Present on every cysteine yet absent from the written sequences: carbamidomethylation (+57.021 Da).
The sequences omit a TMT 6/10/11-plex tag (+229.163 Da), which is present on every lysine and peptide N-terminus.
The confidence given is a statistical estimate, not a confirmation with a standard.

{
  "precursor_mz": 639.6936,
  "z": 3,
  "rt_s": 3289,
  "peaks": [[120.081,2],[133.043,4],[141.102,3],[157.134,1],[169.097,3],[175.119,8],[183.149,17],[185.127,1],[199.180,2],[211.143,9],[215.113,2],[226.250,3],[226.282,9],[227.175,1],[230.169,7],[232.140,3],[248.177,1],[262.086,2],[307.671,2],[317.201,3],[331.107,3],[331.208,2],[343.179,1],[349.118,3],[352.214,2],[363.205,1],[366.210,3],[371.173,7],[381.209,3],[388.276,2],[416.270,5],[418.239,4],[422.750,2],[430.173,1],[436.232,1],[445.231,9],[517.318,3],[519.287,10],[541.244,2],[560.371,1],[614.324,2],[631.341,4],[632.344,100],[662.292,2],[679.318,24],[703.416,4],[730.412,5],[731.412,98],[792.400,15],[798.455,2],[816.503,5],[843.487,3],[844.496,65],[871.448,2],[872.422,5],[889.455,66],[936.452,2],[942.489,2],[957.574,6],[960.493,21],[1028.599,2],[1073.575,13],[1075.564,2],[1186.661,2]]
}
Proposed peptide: SVTDVIIAPLCTSVGR (0.99)
Chemical formula: C80[13C]4H146N21[15N]O26S
Intensity explained: 90%
Bonds covered: 15 of 15
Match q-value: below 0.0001
Protein: Caveolin-2 (CAV2, P51636)
Order not shown by the fragments: none
Assigned peaks:
m/z 175.119: y1
m/z 232.140: y2
m/z 331.208: y3
m/z 418.239: y4
m/z 519.287: y5
m/z 679.318: y6
m/z 792.400: y7
m/z 889.455: y8
m/z 445.231: y8^2
m/z 960.493: y9
m/z 1073.575: y10
m/z 1186.661: y11
m/z 317.201: b1
m/z 416.270: b2
m/z 517.318: b3
m/z 632.344: b4
m/z 731.412: b5
m/z 844.496: b6
m/z 957.574: b7
m/z 215.113: y2-17
m/z 662.292: y6-17
m/z 871.448: y8-18
m/z 872.422: y8-17
m/z 942.489: y9-18
m/z 388.276: a2
m/z 703.416: a5
m/z 816.503: a6
m/z 141.102: int AP-28
m/z 157.134: int IA-28
m/z 169.097: int AP
m/z 183.149: int PL-28
m/z 185.127: int IA
m/z 199.180: int II-28
m/z 211.143: int PL
m/z 227.175: int II
m/z 262.086: int CT
m/z 331.107: int CTS-18
m/z 349.118: int CTS
m/z 371.173: int PLC
m/z 133.043: immonium C(cam)
m/z 230.169: cleaved tag

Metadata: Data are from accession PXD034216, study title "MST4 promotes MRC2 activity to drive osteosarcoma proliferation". Species sampled: Homo sapiens. Experimental condition: strain: SaOS-2; material: osteosarcoma cells; tmt mix: MST4 overexpression and empty vector control, three replicates each. Proteins were digested with trypsin. Acquisition: HCD on Orbitrap Fusion.